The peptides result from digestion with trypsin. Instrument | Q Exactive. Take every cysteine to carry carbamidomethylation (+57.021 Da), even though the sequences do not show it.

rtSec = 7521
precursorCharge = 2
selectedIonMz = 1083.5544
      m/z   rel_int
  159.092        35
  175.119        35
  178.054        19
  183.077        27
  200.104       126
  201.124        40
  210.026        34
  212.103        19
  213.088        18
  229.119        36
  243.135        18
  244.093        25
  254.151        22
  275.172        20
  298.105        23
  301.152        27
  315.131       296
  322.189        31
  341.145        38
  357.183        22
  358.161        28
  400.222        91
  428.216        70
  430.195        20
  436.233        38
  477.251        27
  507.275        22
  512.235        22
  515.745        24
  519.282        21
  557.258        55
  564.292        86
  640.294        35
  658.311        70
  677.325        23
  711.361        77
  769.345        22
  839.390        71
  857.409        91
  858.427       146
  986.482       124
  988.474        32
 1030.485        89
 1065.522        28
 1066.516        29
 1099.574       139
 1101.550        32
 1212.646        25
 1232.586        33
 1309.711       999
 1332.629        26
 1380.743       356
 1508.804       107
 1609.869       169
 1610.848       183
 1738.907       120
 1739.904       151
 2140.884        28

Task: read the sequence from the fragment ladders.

The neutral mass of the precursor (m/z 1083.5544, 2+) is 2165.094 Da.

Take water plus a proton (19.018) as the start and read the y series from the C-terminus:
y1 175.119: +156.101 = R
y2 322.189: +147.070 = F
y3 436.233: +114.044 = N
y4 507.275: +71.042 = A
y5 564.292: +57.017 = G
y6 711.361: +147.069 = F
y7 858.427: +147.066 = F
y8 986.482: +128.055 = Q
y9 1099.574: +113.092 = L/I
y10 1212.646: +113.072 = L/I
y11 1309.711: +97.065 = P
y12 1380.743: +71.032 = A
y13 1508.804: +128.061 = Q
y14 1609.869: +101.065 = T
y15 1738.907: +129.038 = E
Difference between MH+ and the last y ion: 427.19 = residues left unassigned

Beginning at a proton (1.007), read the b ions from the N-terminus:
b2 200.104: +199.097 = perhaps A + Q (order unknown)
b3 315.131: +115.027 = D
b4 428.216: +113.085 = L/I
b5 557.258: +129.042 = E
b6 658.311: +101.053 = T
b8 857.409: +199.098 = perhaps A + Q (order unknown)

Combined: [gap 199.097]DLETQAPLLQFFGANFR. These steps give only the mass of each gap. Any L could be I.

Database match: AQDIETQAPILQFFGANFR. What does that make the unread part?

199.097 Da is AQ, whose residues add up to 199.096.
Peptide mass: 2165.091 Da (calculated).

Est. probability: 0.99
Peak annotations: {"175.119": "y(1)", "183.077": "b(2)-NH3", "200.104": "b(2)", "201.124": "internal-DI-CO", "229.119": "internal-DI", "243.135": "internal-IE", "244.093": "internal-QD", "298.105": "b(3)-NH3", "301.152": "internal-TQA", "315.131": "b(3)", "322.189": "y(2)", "358.161": "internal-DIE", "400.222": "a(4)", "428.216": "b(4)", "430.195": "internal-ETQA", "436.233": "y(3)", "507.275": "y(4)", "557.258": "b(5)", "564.292": "y(5)", "640.294": "b(6)-H2O", "658.311": "b(6)", "711.361": "y(6)", "769.345": "b(7)-NH3", "839.390": "b(8)-H2O", "857.409": "b(8)", "858.427": "y(7)", "986.482": "y(8)", "1099.574": "y(9)", "1212.646": "y(10)", "1309.711": "y(11)", "1380.743": "y(12)", "1508.804": "y(13)", "1609.869": "y(14)", "1738.907": "y(15)", "1739.904": "y(15) iso1"}